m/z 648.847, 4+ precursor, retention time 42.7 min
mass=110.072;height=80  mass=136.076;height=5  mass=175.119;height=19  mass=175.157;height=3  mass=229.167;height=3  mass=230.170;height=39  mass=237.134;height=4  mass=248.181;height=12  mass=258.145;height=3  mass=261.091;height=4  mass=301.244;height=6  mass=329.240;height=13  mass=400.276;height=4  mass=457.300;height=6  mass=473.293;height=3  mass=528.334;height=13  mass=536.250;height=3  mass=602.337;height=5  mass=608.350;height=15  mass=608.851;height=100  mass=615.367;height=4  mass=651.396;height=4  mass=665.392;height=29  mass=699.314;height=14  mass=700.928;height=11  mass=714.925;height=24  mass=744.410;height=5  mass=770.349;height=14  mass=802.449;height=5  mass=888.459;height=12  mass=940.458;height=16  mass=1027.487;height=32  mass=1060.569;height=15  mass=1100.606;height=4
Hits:
  (+229.16)-VAGASEK(+229.16)DIVHSGLAYTMER | 99%
Matched intensity: 87% | Cleavages seen: 15 of 19 | Species: Danio rerio | Measured neutral mass: 2591.359 Da | Order taken from the database: K7-D8, G13-L14, T17-E19
What each peak is: 175.119 -> y1, 536.250 -> y4, 699.314 -> y5, 770.349 -> y6, 940.458 -> y8, 1027.487 -> y9, 329.240 -> b1, 400.276 -> b2, 457.300 -> b3, 528.334 -> b4, 615.367 -> b5, 744.410 -> b6, 608.851 -> b8^2+, 665.392 -> b9^2+, 714.925 -> b10^2+, 608.350 -> b14^3+, 301.244 -> a1, 237.134 -> internal VH, 258.145 -> internal SGL, 261.091 -> internal ME, 473.293 -> internal K(+229.16)D, 602.337 -> internal EK(+229.16)D, 110.072 -> H immonium, 136.076 -> Y immonium, 230.170 -> cleaved tag

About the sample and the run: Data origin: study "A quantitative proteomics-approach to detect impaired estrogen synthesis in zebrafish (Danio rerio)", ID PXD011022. Sampled organism(s): Danio rerio. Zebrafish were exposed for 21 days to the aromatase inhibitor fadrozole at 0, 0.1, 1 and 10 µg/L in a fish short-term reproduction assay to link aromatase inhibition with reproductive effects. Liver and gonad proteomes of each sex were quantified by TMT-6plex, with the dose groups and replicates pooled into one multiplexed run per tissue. Recorded for this sample: material: liver; time: 21 days exposure. Proteolytic enzyme: trypsin. MS instrument: Q Exactive.